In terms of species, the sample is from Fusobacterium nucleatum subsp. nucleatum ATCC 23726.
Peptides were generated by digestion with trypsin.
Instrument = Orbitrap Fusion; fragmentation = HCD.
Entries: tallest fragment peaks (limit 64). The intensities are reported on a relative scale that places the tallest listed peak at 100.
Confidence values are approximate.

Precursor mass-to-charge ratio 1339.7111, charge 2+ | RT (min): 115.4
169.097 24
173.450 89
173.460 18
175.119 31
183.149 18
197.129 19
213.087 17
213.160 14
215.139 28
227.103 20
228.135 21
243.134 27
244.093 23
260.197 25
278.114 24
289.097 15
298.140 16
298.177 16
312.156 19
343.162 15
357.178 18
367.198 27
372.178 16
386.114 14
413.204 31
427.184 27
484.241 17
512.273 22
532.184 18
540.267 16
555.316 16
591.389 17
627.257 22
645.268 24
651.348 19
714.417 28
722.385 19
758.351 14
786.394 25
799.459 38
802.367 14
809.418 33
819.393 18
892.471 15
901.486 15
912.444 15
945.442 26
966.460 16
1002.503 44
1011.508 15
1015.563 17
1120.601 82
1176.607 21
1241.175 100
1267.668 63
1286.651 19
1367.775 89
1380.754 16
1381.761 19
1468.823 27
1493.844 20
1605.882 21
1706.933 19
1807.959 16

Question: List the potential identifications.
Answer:
* ENC[+57.0215]QIILTTHTPALAGMLPLESLR | almost certain, 99%

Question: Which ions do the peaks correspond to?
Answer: {"175.119": "y1", "714.417": "y6", "1015.563": "y9", "1367.775": "y13", "1468.823": "y14", "1605.882": "y15", "1706.933": "y16", "244.093": "b2", "532.184": "b4", "645.268": "b5", "758.351": "b6", "386.114": "b3-H2O", "627.257": "b5-H2O"}

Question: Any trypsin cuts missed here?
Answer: None.

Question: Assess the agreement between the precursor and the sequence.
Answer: Expected m/z 1339.7038; deviation +5.4 ppm.